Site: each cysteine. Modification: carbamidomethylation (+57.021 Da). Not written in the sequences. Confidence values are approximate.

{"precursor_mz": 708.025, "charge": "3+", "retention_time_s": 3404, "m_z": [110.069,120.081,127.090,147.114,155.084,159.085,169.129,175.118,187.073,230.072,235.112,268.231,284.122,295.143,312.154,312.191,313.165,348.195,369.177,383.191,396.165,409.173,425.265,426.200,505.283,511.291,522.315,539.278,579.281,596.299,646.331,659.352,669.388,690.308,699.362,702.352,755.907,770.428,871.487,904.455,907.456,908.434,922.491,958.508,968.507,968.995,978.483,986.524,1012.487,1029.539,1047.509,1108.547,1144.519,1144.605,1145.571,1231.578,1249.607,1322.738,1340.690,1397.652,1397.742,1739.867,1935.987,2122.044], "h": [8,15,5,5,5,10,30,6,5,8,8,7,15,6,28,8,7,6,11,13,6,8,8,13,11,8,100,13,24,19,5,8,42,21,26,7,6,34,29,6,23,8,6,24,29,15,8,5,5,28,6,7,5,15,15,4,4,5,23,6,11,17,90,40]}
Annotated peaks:
175.118 → y_1
425.265 → y_3
522.315 → y_4
669.388 → y_5
770.428 → y_6
871.487 → y_7
958.508 → y_8
1029.539 → y_9
1340.690 → y_12
1397.742 → y_13
699.362 → y_13^2+
755.907 → y_14^2+
1739.867 → y_16
1935.987 → y_18
968.507 → y_18^2+
187.073 → b_2
284.122 → b_3
383.191 → b_4
978.483 → b_10
505.283 → y_4-NH3
702.352 → precursor-NH3^3+
2122.044 → precursor
312.154 → internal PVD
369.177 → internal GPVD
426.200 → internal PVDN
539.278 → internal PVDNL
596.299 → internal PVDNLG
110.069 → imm(H)
120.081 → imm(F)
Best candidate: GEPVDNLGPVDASTTFPIHR (confidence 99%)
PTMs: none
Calculated mass: 2121.0491 Da
Precursor neutral mass: 2121.053 Da
Cleavage: one end was not made by the enzyme
Stretches of unproven order: G1-E2, D5-N6, P9-V10, I18-H19

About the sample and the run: Experimental condition: organism: Physcomitrella patens. Digested with trypsin. Tandem mass spectra were obtained on TripleTOF 5600.